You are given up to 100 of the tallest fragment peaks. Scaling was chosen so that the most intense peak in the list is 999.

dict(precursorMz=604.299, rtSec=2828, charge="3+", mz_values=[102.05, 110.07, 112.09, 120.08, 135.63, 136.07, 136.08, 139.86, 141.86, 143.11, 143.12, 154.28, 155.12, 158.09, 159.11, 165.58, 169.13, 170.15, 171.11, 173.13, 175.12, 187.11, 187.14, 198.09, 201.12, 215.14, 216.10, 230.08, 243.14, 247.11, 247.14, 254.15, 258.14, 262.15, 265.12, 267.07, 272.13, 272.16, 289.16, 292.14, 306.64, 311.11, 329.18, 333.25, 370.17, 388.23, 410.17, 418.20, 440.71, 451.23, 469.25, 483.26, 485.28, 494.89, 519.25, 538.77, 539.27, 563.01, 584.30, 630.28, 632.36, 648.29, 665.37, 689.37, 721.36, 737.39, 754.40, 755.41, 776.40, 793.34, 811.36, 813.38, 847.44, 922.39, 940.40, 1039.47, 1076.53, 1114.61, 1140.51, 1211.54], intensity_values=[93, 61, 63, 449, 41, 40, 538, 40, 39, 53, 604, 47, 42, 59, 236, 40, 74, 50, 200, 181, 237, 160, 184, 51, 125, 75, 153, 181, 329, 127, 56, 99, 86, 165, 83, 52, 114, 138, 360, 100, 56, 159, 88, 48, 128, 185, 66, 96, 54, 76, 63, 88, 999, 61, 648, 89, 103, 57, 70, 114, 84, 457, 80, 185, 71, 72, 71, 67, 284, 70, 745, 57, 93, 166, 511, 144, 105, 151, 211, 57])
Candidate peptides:
1) GITINTATVEYETENR [high]
Modifications: none
Molecular formula: C76H123N21O30
Intensity explained: 51%
Bonds covered: 11 of 15
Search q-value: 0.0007
Measured neutral mass: 1809.875 Da
Order not shown by the fragments: G1-I2, I4-A7
Fragment matches:
* 811.36 = y6
* 519.25 = y4
* 143.12 = a2
* 136.08 = immonium Y
* 940.40 = y7
* 648.29 = y5
* 289.16 = y2
* 175.12 = y1
* 1140.51 = y9
* 171.11 = b2
* 187.14 = IT-CO internal
* 173.13 = TV-CO internal
* 922.39 = y7-H2O
* 216.10 = NT internal
* 1039.47 = y8
* 272.16 = b3
* 201.12 = TV internal
* 630.28 = y5-H2O
* 272.13 = y2-NH3
* 254.15 = b3-H2O
* 418.20 = y3
* 102.05 = immonium E
* 329.18 = TIN internal
* 215.14 = IT internal
* 793.34 = y6-H2O
* 112.09 = immonium R-NH3
* 158.09 = y1-NH3
* 198.09 = NT-H2O internal

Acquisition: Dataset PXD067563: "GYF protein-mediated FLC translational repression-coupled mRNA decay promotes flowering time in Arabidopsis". The analysed material came from Arabidopsis thaliana. Sample conditions: material: seedlings; time: 1 week old; genotype: gyf-1 complemented with pGYF1-GYF1-GFP; treatment: GFP-Trap pull-down; extract: GFP-Trap immunoprecipitate, on-bead digest. Proteins were digested with trypsin. Acquired on Orbitrap Eclipse with HCD.